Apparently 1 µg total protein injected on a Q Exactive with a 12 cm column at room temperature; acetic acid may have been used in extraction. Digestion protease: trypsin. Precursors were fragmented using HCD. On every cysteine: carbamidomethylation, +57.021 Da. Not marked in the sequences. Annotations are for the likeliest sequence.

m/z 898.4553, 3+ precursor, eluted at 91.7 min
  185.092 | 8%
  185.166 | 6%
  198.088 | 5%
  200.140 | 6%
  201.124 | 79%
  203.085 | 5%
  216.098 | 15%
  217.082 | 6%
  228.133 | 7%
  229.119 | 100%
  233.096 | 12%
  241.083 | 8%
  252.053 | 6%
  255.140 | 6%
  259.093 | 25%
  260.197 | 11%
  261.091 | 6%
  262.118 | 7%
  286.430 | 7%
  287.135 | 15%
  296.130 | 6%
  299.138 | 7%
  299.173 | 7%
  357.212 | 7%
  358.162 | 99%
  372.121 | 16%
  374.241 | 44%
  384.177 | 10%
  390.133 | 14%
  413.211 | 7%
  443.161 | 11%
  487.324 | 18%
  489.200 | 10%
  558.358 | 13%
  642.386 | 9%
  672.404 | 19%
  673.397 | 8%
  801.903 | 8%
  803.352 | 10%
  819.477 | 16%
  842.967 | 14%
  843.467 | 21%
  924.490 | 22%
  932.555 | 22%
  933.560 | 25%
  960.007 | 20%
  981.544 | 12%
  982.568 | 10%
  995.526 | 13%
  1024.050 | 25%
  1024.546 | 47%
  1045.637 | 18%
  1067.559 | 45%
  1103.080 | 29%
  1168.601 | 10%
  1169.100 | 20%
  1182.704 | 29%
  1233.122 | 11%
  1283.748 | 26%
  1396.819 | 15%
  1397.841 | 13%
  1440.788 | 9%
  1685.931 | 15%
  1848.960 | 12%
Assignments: {"y(2)": 260.197, "y(3)": 374.241, "y(4)": 487.324, "y(5)": 558.358, "y(6)": 672.404, "y(7)": 819.477, "y(8)": 932.555, "y(9)": 1045.637, "y(10)": 1182.704, "y(11)": 1283.748, "y(11) 2+": 642.386, "y(12)": 1396.819, "y(14) 2+": 842.967, "y(15) 2+": 924.490, "y(16) 2+": 960.007, "y(17) 2+": 995.526, "y(18) 2+": 1024.050, "y(19) 2+": 1067.559, "y(20) 2+": 1103.080, "y(21) 2+": 1168.601, "y(22) 2+": 1233.122, "b(2)": 229.119, "b(3)": 358.162, "b(4)": 489.200, "y(3)-NH3": 357.212, "a(2)": 201.124, "int. ASG-H2O": 198.088, "int. IN-CO": 200.140, "int. MA": 203.085, "int. ASG": 216.098, "int. IN": 228.133, "int. EM-CO": 233.096, "int. EE-H2O": 241.083, "int. EE": 259.093, "int. EM": 261.091, "int. FN": 262.118, "int. ASGA": 287.135, "int. NAI": 299.173, "int. EEM-H2O": 372.121, "int. EEM": 390.133, "int. NAIN": 413.211, "y(14) 2+ iso1": 843.467, "y(8) iso1": 933.560, "y(18) 2+ iso1": 1024.546, "y(21) 2+ iso1": 1169.100}
Hits:
#1 VEEMASGAAYCQLTHLLFNAINLK, 99%
Modifications: only the fixed ones
Elemental formula: C119H189N31O36S2
Cleavages seen: 20 of 23
Precursor neutral mass: 2692.344 Da
Order taken from the database: V1-E2, C11-Q12, L23-K24